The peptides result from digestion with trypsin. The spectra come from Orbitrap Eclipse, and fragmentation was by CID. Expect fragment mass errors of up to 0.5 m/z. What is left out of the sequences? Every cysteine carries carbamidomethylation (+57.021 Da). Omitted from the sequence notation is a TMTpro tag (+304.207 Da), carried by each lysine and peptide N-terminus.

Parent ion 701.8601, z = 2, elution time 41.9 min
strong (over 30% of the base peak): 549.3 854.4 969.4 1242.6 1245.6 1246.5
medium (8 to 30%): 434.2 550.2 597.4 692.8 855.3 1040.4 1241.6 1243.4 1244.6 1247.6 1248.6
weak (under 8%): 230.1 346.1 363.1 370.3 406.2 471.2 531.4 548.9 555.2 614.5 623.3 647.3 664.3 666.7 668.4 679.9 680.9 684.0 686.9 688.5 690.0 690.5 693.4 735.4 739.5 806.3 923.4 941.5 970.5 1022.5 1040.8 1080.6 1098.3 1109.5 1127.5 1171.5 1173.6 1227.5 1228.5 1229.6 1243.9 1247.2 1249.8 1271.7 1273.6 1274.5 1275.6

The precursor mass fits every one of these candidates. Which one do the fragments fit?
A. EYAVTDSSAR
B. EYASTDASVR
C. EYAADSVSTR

C, that is, EYAADSVSTR. In terms of matched b and y ions, the counts are 7 for A, 7 for B and 15 for C.

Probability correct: 0.99
Peak identities: y3 = 363.1; y5 = 549.3; y6 = 664.3; y7 = 735.4; y8 = 806.3; y9 = 969.4; b1 = 434.2; b2 = 597.4; b3 = 668.4; b4 = 739.5; b5 = 854.4; b6 = 941.5; b7 = 1040.4; b8 = 1127.5; b9 = 1228.5; y3-NH3 = 346.1; y6-NH3 = 647.3; b6-H2O = 923.4; b7-H2O = 1022.5; b8-H2O = 1109.5; a1 = 406.2; prec-H2O++ = 692.8; y5 isotope = 550.2; b5 isotope = 855.3; y9 isotope = 970.5; b9 isotope = 1229.6